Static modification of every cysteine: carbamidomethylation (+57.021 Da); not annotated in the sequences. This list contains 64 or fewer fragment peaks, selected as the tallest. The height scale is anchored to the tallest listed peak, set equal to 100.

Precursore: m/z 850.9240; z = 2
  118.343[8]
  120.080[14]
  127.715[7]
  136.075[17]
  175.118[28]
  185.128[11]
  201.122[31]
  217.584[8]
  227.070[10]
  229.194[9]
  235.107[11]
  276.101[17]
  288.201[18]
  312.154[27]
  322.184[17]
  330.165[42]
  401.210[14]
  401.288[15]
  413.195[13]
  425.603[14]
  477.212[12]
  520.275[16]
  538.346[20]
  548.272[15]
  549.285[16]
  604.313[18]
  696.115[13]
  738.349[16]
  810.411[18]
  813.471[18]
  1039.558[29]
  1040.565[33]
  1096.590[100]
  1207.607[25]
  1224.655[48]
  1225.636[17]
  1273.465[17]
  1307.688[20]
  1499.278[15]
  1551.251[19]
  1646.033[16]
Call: (ac)-SSLM(ox)QGPEFQHILR (99%)
Explained intensity: 62% | Cleavages seen: 9 of 13 | Measured neutral mass: 1699.833 Da | Order not fixed by the main ion series: S1-L3, P7-E8, F9-Q10
Explained peaks:
175.12,y1
288.20,y2
401.29,y3
538.35,y4
813.47,y6
1039.56,y8
1096.59,y9
1224.66,y10
330.17,b3
1207.61,y10-NH3
604.31,y10-NH3 2+
1307.69,y11-CH4SO
312.15,b3-H2O
201.12,internal SL
276.10,internal M(ox)Q
413.20,internal FQH
120.08,F immonium
1040.57,y8 M+1

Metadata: Experimental condition: organism: bacterioplankton community (unclassified bacteria); material: seawater, 0.2-3 µm filter fraction (free-living bacteria); setting: coastal North Sea, 1 m depth, spring phytoplankton bloom; time: sampling day 7; time of day: 9 pm (late); fraction: gel slice 19. Proteins were proteolysed with trypsin. MS2 spectra: HCD, acquired on Q Exactive.